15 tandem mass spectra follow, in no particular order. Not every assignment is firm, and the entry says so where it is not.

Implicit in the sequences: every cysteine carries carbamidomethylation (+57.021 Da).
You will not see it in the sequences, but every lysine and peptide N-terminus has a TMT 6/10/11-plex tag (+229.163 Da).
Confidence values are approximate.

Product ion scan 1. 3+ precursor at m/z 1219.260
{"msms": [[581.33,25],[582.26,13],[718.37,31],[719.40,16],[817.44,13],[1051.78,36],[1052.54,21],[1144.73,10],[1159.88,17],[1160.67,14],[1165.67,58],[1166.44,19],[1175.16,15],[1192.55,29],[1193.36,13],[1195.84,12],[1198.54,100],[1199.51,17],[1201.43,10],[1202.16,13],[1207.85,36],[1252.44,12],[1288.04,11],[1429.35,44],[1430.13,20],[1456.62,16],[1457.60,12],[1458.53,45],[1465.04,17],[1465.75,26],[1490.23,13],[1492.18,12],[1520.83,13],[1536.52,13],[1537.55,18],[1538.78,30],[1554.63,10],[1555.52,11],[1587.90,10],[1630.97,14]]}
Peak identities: no assignments
Candidates, best first: no peptide assigned

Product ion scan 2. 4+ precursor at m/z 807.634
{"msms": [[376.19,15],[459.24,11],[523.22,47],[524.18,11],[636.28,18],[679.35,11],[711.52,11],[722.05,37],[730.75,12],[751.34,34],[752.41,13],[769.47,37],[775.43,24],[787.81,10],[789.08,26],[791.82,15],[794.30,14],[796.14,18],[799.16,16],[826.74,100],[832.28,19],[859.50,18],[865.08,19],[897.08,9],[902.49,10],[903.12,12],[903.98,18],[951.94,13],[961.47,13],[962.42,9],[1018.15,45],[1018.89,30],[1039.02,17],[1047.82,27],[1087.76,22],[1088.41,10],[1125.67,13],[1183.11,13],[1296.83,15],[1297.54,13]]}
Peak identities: no assignments
Candidates, best first: no confident match

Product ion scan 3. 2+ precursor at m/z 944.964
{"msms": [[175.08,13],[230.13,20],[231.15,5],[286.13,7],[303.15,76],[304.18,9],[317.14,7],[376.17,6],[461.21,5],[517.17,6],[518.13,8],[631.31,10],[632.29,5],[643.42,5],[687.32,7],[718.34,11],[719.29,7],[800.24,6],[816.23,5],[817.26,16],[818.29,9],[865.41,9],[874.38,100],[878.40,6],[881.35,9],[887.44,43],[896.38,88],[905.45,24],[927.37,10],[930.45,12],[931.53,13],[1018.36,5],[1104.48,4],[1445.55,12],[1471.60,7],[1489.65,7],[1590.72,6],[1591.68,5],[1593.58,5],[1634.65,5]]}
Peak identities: 175.08 [y_1]; 286.13 [y_2-NH3]; 303.15 [y_2]; 317.14 [b_1]; 461.21 [b_3]; 517.17 [y_4]; 518.13 [b_4]; 631.31 [b_5]; 632.29 [b_5 M+1]; 687.32 [y_6-H3PO4]; 718.34 [b_6]; 817.26 [b_7]; 818.29 [b_7 M+1]; 896.38 [parent-H3PO4^2]; 930.45 [b_8]; 1104.48 [b_10]; 1471.60 [b_13]
Candidates, best first:
* SGSGISVISSTS(+79.97)VDQR, toss-up, 45%
* SGSGISVISS(+79.97)TSVDQR, long shot, 25%
* SGSGISVIS(+79.97)STSVDQR, long shot, 15%
* SGSGISVISST(+79.97)SVDQR, long shot, 10%
Organism: Homo sapiens

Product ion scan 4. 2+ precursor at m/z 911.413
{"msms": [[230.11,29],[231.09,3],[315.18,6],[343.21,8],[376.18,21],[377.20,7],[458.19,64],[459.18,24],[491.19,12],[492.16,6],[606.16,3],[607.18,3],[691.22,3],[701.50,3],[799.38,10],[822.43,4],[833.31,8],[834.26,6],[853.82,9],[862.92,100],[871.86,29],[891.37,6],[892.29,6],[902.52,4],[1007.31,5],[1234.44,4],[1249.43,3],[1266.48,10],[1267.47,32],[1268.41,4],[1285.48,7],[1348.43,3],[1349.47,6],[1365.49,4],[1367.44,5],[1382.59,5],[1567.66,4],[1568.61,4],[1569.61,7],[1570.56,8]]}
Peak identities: 315.18 [a_1]; 343.21 [b_1]; 376.18 [y_1]; 377.20 [y_1 M+1]; 458.19 [b_2]; 459.18 [b_2 M+1]; 491.19 [y_2]; 606.16 [y_3]; 691.22 [y_10-H3PO4^2]; 822.43 [y_5]; 833.31 [b_5]; 862.92 [parent-H3PO4^2]; 891.37 [y_6-H3PO4]; 1249.43 [y_8-H2O]; 1266.48 [y_9-H3PO4]; 1267.47 [y_8]; 1268.41 [y_8 M+1]; 1348.43 [b_10-H3PO4]
Candidates, best first:
* LDPYDS(+79.97)SEDDK, very likely, 95%
Theoretical neutral mass: 1820.8123 Da
Organism: Homo sapiens

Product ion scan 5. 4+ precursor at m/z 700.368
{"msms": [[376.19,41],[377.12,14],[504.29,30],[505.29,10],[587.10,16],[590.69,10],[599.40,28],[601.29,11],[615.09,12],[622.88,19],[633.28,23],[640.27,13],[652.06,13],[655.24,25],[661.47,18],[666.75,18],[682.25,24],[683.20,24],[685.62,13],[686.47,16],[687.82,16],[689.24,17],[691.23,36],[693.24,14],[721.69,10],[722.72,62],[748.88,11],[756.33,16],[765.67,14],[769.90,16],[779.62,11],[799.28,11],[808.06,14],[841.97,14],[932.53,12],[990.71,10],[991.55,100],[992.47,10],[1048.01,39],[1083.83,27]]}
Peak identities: no assignments
Candidates, best first: not identified

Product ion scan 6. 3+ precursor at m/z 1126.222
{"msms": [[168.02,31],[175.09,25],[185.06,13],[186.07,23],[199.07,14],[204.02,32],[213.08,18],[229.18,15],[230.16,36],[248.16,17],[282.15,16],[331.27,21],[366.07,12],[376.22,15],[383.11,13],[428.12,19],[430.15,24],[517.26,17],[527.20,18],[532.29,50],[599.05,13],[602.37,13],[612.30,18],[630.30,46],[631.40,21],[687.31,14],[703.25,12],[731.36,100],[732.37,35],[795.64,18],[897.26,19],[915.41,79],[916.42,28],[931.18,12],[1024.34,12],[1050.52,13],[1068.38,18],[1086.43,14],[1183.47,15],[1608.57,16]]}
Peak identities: no assignments
Candidates, best first: none found

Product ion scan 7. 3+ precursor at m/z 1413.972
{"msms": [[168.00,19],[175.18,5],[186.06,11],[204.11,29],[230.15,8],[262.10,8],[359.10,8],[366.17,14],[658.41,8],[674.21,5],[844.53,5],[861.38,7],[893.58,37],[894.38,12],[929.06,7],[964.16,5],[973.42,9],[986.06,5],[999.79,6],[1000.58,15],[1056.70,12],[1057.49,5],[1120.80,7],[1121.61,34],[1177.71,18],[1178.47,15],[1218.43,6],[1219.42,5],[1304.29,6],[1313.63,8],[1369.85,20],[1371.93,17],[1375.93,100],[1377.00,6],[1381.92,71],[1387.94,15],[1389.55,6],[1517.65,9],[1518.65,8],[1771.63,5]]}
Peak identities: 175.18 [y_1]; 262.10 [y_2]; 359.10 [b_1]; 658.41 [b_10^2]; 674.21 [b_4]; 861.38 [y_7]; 893.58 [b_14^2]; 929.06 [b_15^2]; 973.42 [b_7]; 999.79 [b_17^2]; 1056.70 [b_18^2]; 1120.80 [b_19^2]; 1121.61 [y_19^2]; 1177.71 [b_20^2]; 1218.43 [y_10]; 1219.42 [y_10 M+1]; 1517.65 [y_13]; 1518.65 [y_13 M+1]
Candidates, best first:
* EGEELGEGERPEEDAAALELS(+79.97)SDEAVEVEEVIEESR, toss-up, 50%
* EGEELGEGERPEEDAAALELSS(+79.97)DEAVEVEEVIEESR, toss-up, 45%
Organism: Homo sapiens

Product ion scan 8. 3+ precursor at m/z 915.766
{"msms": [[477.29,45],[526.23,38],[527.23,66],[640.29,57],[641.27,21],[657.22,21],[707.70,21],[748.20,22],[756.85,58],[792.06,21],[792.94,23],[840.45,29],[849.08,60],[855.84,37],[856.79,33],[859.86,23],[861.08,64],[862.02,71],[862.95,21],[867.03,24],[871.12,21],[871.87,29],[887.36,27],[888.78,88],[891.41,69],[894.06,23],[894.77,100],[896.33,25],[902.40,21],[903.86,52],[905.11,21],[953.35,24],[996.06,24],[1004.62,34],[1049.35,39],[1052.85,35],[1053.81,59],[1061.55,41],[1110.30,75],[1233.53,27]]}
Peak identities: no assignments
Candidates, best first: unassigned

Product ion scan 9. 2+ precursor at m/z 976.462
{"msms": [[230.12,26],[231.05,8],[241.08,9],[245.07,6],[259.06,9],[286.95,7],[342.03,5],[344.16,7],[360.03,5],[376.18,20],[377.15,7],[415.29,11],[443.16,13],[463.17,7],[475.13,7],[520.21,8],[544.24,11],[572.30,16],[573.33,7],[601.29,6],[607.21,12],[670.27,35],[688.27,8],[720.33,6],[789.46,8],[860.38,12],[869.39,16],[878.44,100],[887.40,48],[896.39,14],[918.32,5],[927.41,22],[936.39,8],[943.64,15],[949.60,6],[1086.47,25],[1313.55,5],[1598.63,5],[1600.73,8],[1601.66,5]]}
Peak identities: 259.06 [a_1]; 344.16 [b_2]; 376.18 [y_1]; 377.15 [y_1 M+1]; 415.29 [a_3]; 443.16 [b_3]; 463.17 [y_2]; 520.21 [y_3]; 544.24 [b_4]; 601.29 [b_5]; 607.21 [y_4]; 670.27 [b_6-H3PO4]; 720.33 [y_5]; 789.46 [y_6-H3PO4]; 860.38 [y_7-H3PO4]; 869.39 [y_6-H2O]; 887.40 [y_6]; 896.39 [b_8-H3PO4]; 927.41 [parent-H3PO4^2]; 1086.47 [y_9-H3PO4]
Candidates, best first:
* GGVTGS(+79.97)PEAS(+79.97)ISGSK, near certain, 98%
Theoretical neutral mass: 1950.9106 Da
Organism: Homo sapiens

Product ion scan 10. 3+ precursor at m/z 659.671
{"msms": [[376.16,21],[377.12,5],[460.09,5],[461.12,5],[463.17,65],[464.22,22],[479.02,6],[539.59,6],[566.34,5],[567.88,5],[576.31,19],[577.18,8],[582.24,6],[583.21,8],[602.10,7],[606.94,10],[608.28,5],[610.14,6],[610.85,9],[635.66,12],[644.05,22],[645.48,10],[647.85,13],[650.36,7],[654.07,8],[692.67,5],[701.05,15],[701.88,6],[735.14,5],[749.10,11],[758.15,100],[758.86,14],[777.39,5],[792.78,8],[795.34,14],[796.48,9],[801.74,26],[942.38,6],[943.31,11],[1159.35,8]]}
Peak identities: no assignments
Candidates, best first: unidentified

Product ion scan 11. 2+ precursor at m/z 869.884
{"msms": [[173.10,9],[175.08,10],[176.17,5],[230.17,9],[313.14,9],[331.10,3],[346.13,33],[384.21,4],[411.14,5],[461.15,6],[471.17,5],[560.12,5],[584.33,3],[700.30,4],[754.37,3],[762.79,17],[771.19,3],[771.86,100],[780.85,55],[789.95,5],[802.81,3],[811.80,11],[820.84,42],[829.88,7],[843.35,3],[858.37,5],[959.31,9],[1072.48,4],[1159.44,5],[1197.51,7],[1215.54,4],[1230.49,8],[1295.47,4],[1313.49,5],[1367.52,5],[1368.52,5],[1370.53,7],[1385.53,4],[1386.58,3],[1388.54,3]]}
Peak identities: 175.08 [y_1]; 346.13 [y_3]; 384.21 [b_2-H3PO4]; 411.14 [b_1]; 461.15 [y_4]; 471.17 [b_3-H3PO4]; 560.12 [y_5]; 584.33 [b_4-H3PO4]; 700.30 [y_7-H3PO4]; 771.19 [y_8-H3PO4]; 820.84 [parent-H3PO4^2]; 843.35 [b_7-H3PO4]; 858.37 [y_9-H3PO4]; 959.31 [y_10-H3PO4]; 1072.48 [y_11-H3PO4]; 1159.44 [y_12-H3PO4]; 1230.49 [y_13-H3PO4]; 1295.47 [b_11-H3PO4]
Candidates, best first:
* T(+79.97)ASLTSAAS(+79.97)VDGNR, very likely, 85%
* T(+79.97)ASLTS(+79.97)AASVDGNR, long shot, 10%
Theoretical neutral mass: 1737.7539 Da
Organism: Homo sapiens

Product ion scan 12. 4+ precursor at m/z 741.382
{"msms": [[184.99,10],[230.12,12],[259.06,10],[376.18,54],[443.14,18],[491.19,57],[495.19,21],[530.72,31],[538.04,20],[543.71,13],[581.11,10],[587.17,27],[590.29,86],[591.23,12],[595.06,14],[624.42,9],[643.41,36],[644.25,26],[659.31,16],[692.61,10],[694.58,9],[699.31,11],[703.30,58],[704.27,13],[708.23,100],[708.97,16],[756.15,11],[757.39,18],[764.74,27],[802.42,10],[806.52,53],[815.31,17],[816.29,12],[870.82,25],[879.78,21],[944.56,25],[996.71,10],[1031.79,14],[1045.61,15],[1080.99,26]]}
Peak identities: 259.06 [a_1]; 376.18 [y_1]; 443.14 [b_3-H3PO4]; 491.19 [y_2]; 495.19 [b_7^2 or y_7^2]; 530.72 [b_8^2]; 587.17 [b_9^2]; 590.29 [y_3]; 591.23 [y_3 M+1]; 595.06 [b_10-H3PO4^2]; 659.31 [b_11-H3PO4^2]; 699.31 [b_11-H2O^2]; 703.30 [y_4]; 704.27 [y_4 M+1]; 708.23 [b_11^2]; 764.74 [b_12^2]; 802.42 [y_5]; 806.52 [b_13-H2O^2]; 815.31 [b_13^2]; 870.82 [b_14-H2O^2]; 879.78 [b_14^2]; 944.56 [b_15^2]; 996.71 [b_17-H3PO4^2]; 1031.79 [b_18-H3PO4^2]; 1045.61 [b_17^2]; 1080.99 [b_18^2]
Candidates, best first:
* GSS(+79.97)PDVHALLEITEESDAVLVDK, likely, 80%
* GS(+79.97)SPDVHALLEITEESDAVLVDK, long shot, 15%
Organism: Homo sapiens

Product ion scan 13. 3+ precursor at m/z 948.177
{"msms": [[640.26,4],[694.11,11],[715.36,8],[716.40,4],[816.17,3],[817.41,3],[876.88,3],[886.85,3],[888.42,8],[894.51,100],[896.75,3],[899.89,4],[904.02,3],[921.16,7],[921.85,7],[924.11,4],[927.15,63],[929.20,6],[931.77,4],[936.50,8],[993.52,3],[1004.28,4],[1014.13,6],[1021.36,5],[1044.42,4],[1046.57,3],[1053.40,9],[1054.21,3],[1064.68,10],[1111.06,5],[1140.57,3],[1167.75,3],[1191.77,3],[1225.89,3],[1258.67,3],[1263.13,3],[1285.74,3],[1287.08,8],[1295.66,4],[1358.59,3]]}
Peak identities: no assignments
Candidates, best first: no peptide assigned

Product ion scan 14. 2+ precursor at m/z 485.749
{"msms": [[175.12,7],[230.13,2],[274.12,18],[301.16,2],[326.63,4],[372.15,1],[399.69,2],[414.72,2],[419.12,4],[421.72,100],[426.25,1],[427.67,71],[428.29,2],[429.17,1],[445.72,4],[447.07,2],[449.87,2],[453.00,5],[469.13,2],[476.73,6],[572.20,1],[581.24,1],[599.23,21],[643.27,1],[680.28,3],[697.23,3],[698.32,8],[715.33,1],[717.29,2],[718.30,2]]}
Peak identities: 175.12 [y_1]; 274.12 [y_2]; 326.63 [y_6-H2O^2]; 476.73 [parent-H2O^2]; 572.20 [y_6-H3PO4]; 599.23 [y_5]; 680.28 [b_5-NH3]; 697.23 [b_5]; 698.32 [b_6-H3PO4]
Candidates, best first:
* AAGST(+79.97)VR, toss-up, 55%
* AAGS(+79.97)TVR, toss-up, 45%
Organism: Homo sapiens

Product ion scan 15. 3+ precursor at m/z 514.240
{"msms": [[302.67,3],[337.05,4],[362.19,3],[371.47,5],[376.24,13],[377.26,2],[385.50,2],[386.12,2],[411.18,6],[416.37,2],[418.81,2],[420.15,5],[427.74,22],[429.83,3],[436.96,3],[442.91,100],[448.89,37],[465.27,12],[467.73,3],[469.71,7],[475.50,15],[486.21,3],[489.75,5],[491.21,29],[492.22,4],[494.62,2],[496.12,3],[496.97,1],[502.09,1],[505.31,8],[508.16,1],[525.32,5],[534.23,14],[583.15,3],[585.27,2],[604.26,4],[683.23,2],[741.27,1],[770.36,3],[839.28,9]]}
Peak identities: 302.67 [y_3^2]; 376.24 [y_1]; 377.26 [y_1 M+1]; 420.15 [b_6-H3PO4^2]; 429.83 [y_5^2]; 491.21 [y_2]; 492.22 [y_2 M+1]; 534.23 [b_8-H3PO4^2]; 583.15 [b_8^2]; 585.27 [b_4-H3PO4]; 683.23 [b_4]; 770.36 [b_5]; 839.28 [b_6-H3PO4]
Candidates, best first:
* SAS(+79.97)QSS(+79.97)LDK, long shot, 35%
* SASQS(+79.97)S(+79.97)LDK, long shot, 30%
* S(+79.97)ASQSS(+79.97)LDK, long shot, 30%
Organism: Homo sapiens

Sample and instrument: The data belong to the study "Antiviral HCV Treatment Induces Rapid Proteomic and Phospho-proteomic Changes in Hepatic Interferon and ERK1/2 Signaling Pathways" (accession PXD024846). The origin of the sample is Homo sapiens. Instrument: Orbitrap Fusion. Expect fragment mass errors of up to 0.5 m/z.